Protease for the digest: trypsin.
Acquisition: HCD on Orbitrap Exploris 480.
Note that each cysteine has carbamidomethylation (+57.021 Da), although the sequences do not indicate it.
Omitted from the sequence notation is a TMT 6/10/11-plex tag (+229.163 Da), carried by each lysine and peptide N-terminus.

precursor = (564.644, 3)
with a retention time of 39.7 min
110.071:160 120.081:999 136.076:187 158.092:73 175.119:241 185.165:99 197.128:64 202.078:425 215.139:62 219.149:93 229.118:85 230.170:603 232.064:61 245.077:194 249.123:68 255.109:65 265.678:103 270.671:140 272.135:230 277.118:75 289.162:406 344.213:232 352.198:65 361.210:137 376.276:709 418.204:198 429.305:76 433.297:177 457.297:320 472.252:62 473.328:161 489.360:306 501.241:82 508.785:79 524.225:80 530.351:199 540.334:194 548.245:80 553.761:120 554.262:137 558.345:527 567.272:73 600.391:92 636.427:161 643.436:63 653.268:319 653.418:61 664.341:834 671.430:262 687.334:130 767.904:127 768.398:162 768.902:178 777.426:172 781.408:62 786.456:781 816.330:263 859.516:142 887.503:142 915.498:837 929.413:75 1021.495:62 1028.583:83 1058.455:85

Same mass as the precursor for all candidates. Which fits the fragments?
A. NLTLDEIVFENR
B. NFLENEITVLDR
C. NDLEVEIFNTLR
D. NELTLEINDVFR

A fits best. b and y ions that find a matching peak: 13 for A, 2 for B, 2 for C and 2 for D.

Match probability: 99%
Assignments: 175.119 y1 | 289.162 y2 | 418.204 y3 | 664.341 y5 | 777.426 y6 | 1021.495 y8 | 344.213 b1 | 457.297 b2 | 558.345 b3 | 671.430 b4 | 786.456 b5 | 915.498 b6 | 1028.583 b7 | 158.092 y1-NH3 | 272.135 y2-NH3 | 548.245 y4-NH3 | 540.334 b3-H2O | 653.418 b4-H2O | 429.305 a2 | 530.351 a3 | 643.436 a4 | 887.503 a6 | 197.128 internal-LT-H2O | 215.139 internal-LT | 229.118 internal-LD | 245.077 internal-DE | 249.123 internal-FE-CO | 277.118 internal-FE | 120.081 immonium F | 230.170 whole tag